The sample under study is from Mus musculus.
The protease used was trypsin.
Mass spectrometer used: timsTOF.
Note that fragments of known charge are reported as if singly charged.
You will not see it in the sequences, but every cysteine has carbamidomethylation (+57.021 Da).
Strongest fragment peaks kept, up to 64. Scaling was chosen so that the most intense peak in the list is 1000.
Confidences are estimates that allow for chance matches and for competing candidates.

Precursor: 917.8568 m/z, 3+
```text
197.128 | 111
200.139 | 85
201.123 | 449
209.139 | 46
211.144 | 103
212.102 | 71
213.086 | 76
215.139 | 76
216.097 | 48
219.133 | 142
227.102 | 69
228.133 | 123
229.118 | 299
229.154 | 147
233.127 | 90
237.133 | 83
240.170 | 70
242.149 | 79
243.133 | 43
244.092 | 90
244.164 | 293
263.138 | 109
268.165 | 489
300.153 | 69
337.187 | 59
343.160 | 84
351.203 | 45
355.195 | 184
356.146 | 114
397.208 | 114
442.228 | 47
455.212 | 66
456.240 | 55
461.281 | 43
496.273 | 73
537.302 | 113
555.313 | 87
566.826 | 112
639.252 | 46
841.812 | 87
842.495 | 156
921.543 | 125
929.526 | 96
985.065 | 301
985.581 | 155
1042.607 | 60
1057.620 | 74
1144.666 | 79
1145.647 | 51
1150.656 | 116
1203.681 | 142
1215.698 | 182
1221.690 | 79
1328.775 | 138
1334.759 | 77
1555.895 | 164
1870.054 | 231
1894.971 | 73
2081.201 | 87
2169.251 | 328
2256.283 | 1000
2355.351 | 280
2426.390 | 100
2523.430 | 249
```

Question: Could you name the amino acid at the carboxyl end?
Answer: K = lysine.

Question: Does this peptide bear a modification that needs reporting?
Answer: No reportable modification.

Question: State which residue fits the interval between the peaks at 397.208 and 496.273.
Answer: Difference 99.065, in line with valine (V) (residue mass 99.068).

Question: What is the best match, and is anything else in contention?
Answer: VEPAVSSIVNSIQVLASKSAILEATPK
Assignment confidence: 99%

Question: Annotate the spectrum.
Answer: 200.139: internal QV-CO, 201.123: a2, 215.139: internal LE-CO, 227.102: internal EP, 228.133: internal QV, 229.118: b2, 242.149: internal IQ, 243.133: internal LE, 244.164: y2, 268.165: internal PAV, 355.195: internal PAVS, 397.208: b4, 442.228: internal PAVSS, 496.273: b5, 555.313: internal PAVSSI, 841.812: y25+++, 842.495: y8, 929.526: y9, 985.065: y19++, 1057.620: y10, 1144.666: y11, 1215.698: y12, 1328.775: y13, 1555.895: y15, 1870.054: y18, 2169.251: y21, 2256.283: y22, 2355.351: y23, 2426.390: y24, 2523.430: y25